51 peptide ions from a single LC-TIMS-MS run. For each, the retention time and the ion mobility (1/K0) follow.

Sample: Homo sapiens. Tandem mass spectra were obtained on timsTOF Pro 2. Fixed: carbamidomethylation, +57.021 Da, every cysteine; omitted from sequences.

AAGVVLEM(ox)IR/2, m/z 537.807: 56.3 min, 1/K0 0.914
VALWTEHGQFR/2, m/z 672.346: 54.8 min, 1/K0 0.987
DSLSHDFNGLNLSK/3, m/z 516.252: 61.8 min, 1/K0 0.797
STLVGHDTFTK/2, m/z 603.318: 55.3 min, 1/K0 0.958
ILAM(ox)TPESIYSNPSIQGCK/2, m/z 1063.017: 64.6 min, 1/K0 1.193
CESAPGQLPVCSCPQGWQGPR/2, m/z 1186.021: 63.9 min, 1/K0 1.244
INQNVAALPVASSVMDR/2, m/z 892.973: 71.9 min, 1/K0 1.126
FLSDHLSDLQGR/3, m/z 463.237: 56.4 min, 1/K0 0.769
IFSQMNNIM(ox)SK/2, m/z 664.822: 49.7 min, 1/K0 1.001
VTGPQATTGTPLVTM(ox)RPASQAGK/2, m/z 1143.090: 45.9 min, 1/K0 1.285
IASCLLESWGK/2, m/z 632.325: 69.1 min, 1/K0 0.935
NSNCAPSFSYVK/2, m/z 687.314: 49.8 min, 1/K0 0.969
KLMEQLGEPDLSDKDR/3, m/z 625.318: 51.0 min, 1/K0 0.925
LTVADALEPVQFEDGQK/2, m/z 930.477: 79.9 min, 1/K0 1.138
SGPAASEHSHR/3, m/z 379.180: 70.9 min, 1/K0 0.704
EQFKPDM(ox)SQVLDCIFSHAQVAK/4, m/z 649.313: 77.8 min, 1/K0 0.931
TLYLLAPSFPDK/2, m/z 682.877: 82.2 min, 1/K0 0.987
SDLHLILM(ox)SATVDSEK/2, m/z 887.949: 66.2 min, 1/K0 1.132
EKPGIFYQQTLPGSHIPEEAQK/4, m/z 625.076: 59.8 min, 1/K0 0.969
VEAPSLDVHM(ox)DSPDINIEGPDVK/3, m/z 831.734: 71.2 min, 1/K0 0.974
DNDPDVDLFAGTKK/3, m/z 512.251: 57.4 min, 1/K0 0.845
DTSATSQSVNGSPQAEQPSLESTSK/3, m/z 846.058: 47.5 min, 1/K0 0.970
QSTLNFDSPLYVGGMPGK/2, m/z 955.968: 80.1 min, 1/K0 1.147
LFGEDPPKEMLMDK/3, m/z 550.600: 65.2 min, 1/K0 0.837
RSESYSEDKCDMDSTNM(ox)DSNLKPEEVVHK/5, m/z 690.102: 40.9 min, 1/K0 0.944
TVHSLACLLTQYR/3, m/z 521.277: 69.1 min, 1/K0 0.816
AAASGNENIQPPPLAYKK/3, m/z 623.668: 49.7 min, 1/K0 0.863
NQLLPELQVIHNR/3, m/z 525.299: 68.0 min, 1/K0 0.885
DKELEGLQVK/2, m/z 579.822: 43.6 min, 1/K0 0.924
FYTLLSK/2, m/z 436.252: 59.8 min, 1/K0 0.811
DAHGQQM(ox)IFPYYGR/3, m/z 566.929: 58.3 min, 1/K0 0.899
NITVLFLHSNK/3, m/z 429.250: 63.6 min, 1/K0 0.798
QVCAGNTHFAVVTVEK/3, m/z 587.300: 52.1 min, 1/K0 0.951
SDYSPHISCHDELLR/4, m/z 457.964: 49.9 min, 1/K0 0.853
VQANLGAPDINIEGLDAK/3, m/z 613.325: 76.8 min, 1/K0 0.884
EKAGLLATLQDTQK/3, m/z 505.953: 56.2 min, 1/K0 0.828
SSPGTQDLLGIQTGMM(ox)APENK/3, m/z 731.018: 70.5 min, 1/K0 0.972
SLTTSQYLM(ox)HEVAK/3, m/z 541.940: 48.3 min, 1/K0 0.855
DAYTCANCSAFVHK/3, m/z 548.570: 43.5 min, 1/K0 0.857
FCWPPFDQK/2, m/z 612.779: 75.1 min, 1/K0 0.933
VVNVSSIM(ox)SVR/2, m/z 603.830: 52.8 min, 1/K0 0.938
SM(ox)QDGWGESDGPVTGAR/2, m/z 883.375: 47.5 min, 1/K0 1.076
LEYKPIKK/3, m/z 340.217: 28.0 min, 1/K0 0.728
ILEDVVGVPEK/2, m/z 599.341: 62.2 min, 1/K0 0.942
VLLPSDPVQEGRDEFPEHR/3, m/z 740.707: 61.1 min, 1/K0 0.967
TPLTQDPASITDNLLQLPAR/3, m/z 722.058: 91.2 min, 1/K0 0.970
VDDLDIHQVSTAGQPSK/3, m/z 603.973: 49.8 min, 1/K0 0.895
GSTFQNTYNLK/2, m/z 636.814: 47.5 min, 1/K0 0.952
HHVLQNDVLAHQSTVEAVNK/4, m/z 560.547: 42.3 min, 1/K0 0.900
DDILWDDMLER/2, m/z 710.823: 89.1 min, 1/K0 0.975
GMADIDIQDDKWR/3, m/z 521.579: 61.1 min, 1/K0 0.823